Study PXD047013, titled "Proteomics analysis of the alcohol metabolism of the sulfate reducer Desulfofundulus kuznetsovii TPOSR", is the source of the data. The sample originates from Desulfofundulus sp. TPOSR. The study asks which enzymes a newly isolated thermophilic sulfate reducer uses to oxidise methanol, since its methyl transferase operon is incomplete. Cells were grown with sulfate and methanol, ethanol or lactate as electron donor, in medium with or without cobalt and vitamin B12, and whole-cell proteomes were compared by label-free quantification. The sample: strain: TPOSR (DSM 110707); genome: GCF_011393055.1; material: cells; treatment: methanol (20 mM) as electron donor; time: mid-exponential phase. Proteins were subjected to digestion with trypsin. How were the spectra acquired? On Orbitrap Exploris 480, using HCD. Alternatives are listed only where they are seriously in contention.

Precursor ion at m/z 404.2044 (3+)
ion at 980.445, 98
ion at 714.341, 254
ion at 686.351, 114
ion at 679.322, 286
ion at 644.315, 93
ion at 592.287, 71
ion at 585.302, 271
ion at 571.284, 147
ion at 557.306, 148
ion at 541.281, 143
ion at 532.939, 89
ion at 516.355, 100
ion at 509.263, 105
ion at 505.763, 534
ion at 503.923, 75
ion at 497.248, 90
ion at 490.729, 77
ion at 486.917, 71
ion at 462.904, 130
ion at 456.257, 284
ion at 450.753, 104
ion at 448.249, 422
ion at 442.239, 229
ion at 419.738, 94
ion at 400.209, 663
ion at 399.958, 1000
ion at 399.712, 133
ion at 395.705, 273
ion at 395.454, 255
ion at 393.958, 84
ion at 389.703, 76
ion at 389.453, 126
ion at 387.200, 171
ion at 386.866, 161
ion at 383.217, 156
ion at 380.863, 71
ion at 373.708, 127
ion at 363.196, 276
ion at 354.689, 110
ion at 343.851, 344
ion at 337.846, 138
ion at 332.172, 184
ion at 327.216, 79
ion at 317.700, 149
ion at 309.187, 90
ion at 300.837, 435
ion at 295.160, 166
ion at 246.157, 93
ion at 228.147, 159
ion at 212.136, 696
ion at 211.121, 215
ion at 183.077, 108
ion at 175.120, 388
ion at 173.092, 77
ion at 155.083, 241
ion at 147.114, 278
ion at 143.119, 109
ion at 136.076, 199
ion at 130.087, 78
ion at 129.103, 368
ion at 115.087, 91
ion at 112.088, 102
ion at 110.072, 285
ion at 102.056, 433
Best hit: EADGLARDHAR
Posterior probability: 0.99
Modifications: none | Calculated monoisotopic mass: 1209.5850 Da | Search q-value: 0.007 | From protein: DNA repair protein RecN (SAMN02745219_02221, A0A1M6I6M8) | Protein positions: 541-551 | Observed mass: 1209.591 Da | Order not fixed by the main ion series: A6-D8
Peak assignments:
* 102.056 = a1
* 110.072 = imm H
* 112.088 = imm R-17
* 173.092 = a2
* 175.120 = y1
* 183.077 = b2-18
* 228.147 = y2-18
* 246.157 = y2
* 363.196 = y6(2+)
* 383.217 = y3
* 419.738 = y7(2+)
* 448.249 = y8(2+)
* 456.257 = internal LARD
* 497.248 = y9-17(2+)
* 505.763 = y9(2+)
* 541.281 = y10(2+)